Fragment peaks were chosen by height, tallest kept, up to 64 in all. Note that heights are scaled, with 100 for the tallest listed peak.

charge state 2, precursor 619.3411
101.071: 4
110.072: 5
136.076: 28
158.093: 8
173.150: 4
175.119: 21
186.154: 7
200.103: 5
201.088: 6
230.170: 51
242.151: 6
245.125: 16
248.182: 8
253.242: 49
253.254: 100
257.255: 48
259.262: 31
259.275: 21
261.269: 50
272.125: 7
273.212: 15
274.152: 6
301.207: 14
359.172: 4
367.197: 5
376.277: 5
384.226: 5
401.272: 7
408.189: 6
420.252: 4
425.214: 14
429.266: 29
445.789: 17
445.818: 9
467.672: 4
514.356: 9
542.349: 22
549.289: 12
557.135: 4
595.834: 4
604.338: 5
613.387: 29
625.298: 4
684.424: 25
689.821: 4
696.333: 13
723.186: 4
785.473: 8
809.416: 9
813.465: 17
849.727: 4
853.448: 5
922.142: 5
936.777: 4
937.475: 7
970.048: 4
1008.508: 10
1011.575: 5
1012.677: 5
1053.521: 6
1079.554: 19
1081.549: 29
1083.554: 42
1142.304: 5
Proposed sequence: [+229.1629]-AQIAAEYSR (99%)
Chemical formula: C51[13C]4H89N14[15N]O17 | Theoretical neutral mass: 1236.6665 Da | Precursor mass error: +0.9 ppm | Explained intensity: 39% | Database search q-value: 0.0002 | Observed mass: 1236.668 Da | Order taken from the database: Y7-S8
Interpreted peaks:
230.170: cleaved tag
429.266: b2
613.387: b4
136.076: Y immonium
684.424: b5
542.349: b3
175.119: y1
813.465: b6
245.125: y2-17
273.212: a1
301.207: b1
425.214: y3
696.333: y6
514.356: a3
809.416: y7
785.473: a6
158.093: y1-17
937.475: y8
401.272: a2
272.125: internal-AAE
408.189: y3-17
384.226: internal-QIAA
101.071: Q immonium
625.298: y5

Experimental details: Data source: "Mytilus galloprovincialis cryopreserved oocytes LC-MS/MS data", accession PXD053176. Source species: Mytilus galloprovincialis. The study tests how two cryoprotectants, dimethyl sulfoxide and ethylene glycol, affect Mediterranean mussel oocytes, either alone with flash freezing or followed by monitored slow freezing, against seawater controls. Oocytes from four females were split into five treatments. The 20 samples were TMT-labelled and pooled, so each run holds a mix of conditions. The sample: material: oocytes; multiplexed conditions: seawater control, DMSO 1.5 M, ethylene glycol 1.5 M, each cryoprotectant with flash freezing or monitored slow freezing; fraction: 6. The protease here was trypsin. Analysis was carried out on LTQ Orbitrap Elite.